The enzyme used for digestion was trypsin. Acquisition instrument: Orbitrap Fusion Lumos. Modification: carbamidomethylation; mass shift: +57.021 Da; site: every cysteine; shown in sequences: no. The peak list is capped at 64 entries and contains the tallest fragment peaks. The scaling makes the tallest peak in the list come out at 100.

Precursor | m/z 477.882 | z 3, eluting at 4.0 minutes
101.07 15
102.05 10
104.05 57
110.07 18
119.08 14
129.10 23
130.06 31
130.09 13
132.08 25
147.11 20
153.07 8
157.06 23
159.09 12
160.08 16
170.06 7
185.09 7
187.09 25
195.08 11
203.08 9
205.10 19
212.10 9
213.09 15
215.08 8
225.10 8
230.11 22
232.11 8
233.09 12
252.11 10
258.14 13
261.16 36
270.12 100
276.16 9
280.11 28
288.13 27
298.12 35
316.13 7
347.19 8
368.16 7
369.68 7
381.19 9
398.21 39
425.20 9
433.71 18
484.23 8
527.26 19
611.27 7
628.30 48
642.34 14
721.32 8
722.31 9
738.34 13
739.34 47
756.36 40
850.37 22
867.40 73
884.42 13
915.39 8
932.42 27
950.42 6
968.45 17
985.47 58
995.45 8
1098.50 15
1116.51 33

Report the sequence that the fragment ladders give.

Converting the precursor at m/z 477.882 (3+) to neutral mass gives 1430.624 Da.

Reading the y ions from the C-terminus, with water plus a proton (19.018) as the start:
y1 147.11: +128.09 = K
y2 261.16: +114.05 = N
y3 398.21: +137.05 = H
y4 527.26: +129.05 = E
y5 628.30: +101.04 = T
y6 756.36: +128.06 = Q
y7 884.42: +128.06 = Q
y8 985.47: +101.05 = T
y9 1116.51: +131.04 = M
From the final y ion to the whole peptide (MH+): 315.12 = a gap, perhaps E + W

These singly charged ions give only part of the sequence: [315.12 Da]MTQQTEHNK.

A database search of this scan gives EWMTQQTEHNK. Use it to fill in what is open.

- EW: calculated 315.122, observed 315.12
Its calculated mass is 1430.625 Da, and the precursor gives 1430.624.

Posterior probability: 0.99
Marked peaks: 101.07: immonium Q; 102.05: a1; 104.05: immonium M; 110.07: immonium H; 129.10: y1-18; 130.09: y1-17; 147.11: y1; 159.09: immonium W; 205.10: int. MT-28; 212.10: int. TQ-18; 215.08: int. MT-18; 230.11: int. TQ; 233.09: int. MT; 252.11: int. HN; 261.16: y2; 288.13: a2; 298.12: b2-18; 316.13: b2; 368.16: int. TEH; 369.68: y6-18^2; 381.19: y3-17; 398.21: y3; 433.71: y7-18^2; 484.23: y8-18^2; 527.26: y4; 611.27: y5-17; 628.30: y5; 738.34: y6-18; 739.34: y6-17; 756.36: y6; 867.40: y7-17; 884.42: y7; 968.45: y8-17; 985.47: y8; 1098.50: y9-18; 1116.51: y9